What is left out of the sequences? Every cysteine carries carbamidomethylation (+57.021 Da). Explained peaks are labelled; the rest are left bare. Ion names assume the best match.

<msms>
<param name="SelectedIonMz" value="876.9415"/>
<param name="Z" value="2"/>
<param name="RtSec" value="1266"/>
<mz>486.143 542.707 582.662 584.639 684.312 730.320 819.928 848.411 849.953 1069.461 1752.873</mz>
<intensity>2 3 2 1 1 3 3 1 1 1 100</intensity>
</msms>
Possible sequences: no peptide assigned

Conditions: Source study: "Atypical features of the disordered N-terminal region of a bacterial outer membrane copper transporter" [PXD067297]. Origin (species): Caulobacter vibrioides NA1000. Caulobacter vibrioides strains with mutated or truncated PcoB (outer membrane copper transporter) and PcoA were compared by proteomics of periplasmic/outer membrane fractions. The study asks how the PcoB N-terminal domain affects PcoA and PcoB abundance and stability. Experimental condition: strain: NA1000; medium: PYE. Cleavage enzyme: trypsin. Instrument used: timsTOF Pro.